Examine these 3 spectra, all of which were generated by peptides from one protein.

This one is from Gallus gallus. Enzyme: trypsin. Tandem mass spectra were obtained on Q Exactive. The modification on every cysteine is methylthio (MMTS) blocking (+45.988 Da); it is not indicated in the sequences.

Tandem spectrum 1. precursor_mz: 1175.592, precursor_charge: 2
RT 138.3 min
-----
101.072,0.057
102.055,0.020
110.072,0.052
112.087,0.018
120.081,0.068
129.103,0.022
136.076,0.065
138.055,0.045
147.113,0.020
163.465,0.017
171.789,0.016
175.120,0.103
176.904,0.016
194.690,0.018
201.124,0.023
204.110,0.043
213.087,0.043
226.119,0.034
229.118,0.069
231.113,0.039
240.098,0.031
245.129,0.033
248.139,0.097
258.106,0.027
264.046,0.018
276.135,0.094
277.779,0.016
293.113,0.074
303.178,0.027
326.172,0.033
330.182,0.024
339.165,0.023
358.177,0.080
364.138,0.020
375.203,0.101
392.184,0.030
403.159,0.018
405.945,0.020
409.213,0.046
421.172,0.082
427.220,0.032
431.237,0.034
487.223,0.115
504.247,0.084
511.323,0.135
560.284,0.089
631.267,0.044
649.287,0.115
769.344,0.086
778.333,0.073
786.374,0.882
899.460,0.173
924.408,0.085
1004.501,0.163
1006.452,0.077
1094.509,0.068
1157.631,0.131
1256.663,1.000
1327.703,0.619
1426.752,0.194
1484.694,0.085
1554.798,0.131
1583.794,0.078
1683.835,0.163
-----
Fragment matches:
101.072 → a_1
102.055 → imm(E)
112.087 → imm(R-NH3)
120.081 → imm(F)
136.076 → imm(Y)
175.120 → y_1
201.124 → int VE-CO
229.118 → int VE
240.098 → int EQ-H2O
245.129 → int PF
248.139 → a_2
258.106 → int EQ
276.135 → b_2
293.113 → int EY
303.178 → y_2
358.177 → b_3-NH3
375.203 → b_3
392.184 → int VEY
403.159 → int YEQ-H2O
421.172 → int YEQ
431.237 → y_3
487.223 → b_4-NH3
504.247 → b_4
560.284 → y_4
769.344 → y_6-NH3
786.374 → y_6
899.460 → y_7
924.408 → b_7
1006.452 → b_8-NH3
1094.509 → b_9
1256.663 → y_10
1327.703 → y_11
Rank 1: QFVEYEQVAPFLIPEEQQR (confidence 0.99)

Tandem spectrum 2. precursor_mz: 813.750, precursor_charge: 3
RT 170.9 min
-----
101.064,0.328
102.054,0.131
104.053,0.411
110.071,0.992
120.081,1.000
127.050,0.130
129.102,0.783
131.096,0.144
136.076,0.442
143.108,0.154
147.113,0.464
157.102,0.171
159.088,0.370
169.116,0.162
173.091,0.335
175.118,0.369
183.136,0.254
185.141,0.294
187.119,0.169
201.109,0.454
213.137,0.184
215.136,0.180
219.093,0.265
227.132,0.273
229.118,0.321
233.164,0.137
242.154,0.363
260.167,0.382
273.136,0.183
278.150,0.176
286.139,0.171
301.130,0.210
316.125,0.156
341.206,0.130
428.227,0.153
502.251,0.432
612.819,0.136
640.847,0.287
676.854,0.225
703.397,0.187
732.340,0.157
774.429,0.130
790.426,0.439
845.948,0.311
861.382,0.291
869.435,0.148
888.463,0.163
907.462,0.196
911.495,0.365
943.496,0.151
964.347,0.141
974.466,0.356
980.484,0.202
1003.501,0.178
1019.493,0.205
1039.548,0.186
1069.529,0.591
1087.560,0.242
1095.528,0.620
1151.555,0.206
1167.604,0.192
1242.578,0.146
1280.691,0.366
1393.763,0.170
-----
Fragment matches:
102.054 → imm(E)
104.053 → imm(M)
110.071 → imm(H)
129.102 → y_1-H2O
147.113 → y_1
286.139 → b_3
428.227 → int LQW
640.847 → y_11²⁺
703.397 → y_6
774.429 → y_7
790.426 → y_13²⁺
845.948 → y_14-NH3²⁺
911.495 → y_8
1039.548 → y_9
1167.604 → y_10
1280.691 → y_11
1393.763 → y_12
Rank 1: GDLDSMLQWILQQHATENVLK (confidence 0.99)
Probably mixed in: ICKPLHELIMQLLEETPEEK (3+, m/z 813.75): y_4 502.251, y_6 732.340, y_7 861.382, y_8 974.466

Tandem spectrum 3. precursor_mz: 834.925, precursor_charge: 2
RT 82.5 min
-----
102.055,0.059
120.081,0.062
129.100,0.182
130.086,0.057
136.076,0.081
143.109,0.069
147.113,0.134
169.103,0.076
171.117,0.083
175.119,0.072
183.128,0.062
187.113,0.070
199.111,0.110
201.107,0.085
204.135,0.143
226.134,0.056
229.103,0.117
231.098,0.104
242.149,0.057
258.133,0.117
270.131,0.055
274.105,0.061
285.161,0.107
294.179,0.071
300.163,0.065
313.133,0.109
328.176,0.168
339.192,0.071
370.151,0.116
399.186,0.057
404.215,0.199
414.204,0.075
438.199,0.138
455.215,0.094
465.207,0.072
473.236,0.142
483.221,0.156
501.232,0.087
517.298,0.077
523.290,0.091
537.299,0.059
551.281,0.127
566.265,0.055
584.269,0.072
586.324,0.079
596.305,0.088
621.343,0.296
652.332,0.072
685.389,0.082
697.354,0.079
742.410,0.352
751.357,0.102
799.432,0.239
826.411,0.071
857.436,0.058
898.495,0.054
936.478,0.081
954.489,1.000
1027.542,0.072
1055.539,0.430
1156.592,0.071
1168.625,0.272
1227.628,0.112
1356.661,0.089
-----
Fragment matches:
102.055 → imm(E)
130.086 → y_1-NH3
147.113 → y_1
204.135 → y_2
274.105 → int GSE
404.215 → y_4
438.199 → int PDGPA
473.236 → a_6
483.221 → b_6-H2O
501.232 → b_6
517.298 → y_5
551.281 → int PDGPAI
596.305 → b_7-H2O
685.389 → y_7
697.354 → b_8-H2O
742.410 → y_8
826.411 → precursor-NH3²⁺
857.436 → y_9
936.478 → y_10-H2O
954.489 → y_10
1055.539 → y_11
1168.625 → y_12
Rank 1: GGSEGLLTPDGPAIAEGK (confidence 0.99)

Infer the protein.
WDFY family member 4 (WDFY4, A0A8V0Z5Y1).